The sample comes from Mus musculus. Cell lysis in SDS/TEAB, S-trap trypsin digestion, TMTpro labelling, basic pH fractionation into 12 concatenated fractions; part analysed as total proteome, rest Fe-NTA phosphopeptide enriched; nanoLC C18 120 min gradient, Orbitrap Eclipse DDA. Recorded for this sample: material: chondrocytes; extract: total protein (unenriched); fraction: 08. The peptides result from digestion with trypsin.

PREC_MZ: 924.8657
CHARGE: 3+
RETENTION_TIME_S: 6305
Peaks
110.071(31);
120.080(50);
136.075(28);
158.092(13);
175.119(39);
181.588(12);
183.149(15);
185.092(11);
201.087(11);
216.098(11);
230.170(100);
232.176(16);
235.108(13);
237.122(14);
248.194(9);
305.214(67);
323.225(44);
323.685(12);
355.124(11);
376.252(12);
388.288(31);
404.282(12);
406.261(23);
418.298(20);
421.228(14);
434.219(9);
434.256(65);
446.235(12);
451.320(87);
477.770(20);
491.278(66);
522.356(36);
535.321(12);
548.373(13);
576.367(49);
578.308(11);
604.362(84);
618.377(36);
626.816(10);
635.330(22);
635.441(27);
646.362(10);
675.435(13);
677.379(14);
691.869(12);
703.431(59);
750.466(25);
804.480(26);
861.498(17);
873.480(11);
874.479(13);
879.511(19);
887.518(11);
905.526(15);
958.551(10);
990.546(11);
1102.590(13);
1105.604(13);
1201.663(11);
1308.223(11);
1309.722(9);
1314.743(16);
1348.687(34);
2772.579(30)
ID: [TMTpro]-EGIVTTAEQDIK[TMTpro]EDIAK[TMTpro] (0.99)
Modified residues: a TMTpro tag on the N-terminus, a TMTpro tag on K12 and a TMTpro tag on K17; Elemental formula: C103[13C]21H209N23[15N]6O40; Theoretical neutral mass: 2771.5738 Da; Error: +0.5 ppm; Intensity explained: 51%; Bond coverage: 13 of 16; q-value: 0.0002; Measured neutral mass: 2771.575 Da; Order not fixed by the main ion series: A7-E8, Q9-D10, I11-K12
Identified fragments:
y1: 451.320
b3: 604.362
whole tag: 305.214
b2: 491.278
b1: 434.256
b4: 703.431
a3: 576.367
y2: 522.356
b10: 1348.687
p: 2772.579
y3: 635.441
b5: 804.480
y4: 750.466
a1: 406.261
y5: 879.511
y5-18: 861.498
b6: 905.526
int(K[TMTpro]ED): 677.379
a4: 675.435
b8: 1105.604
int(AE): 201.087
b6-18: 887.518
b7-18: 958.551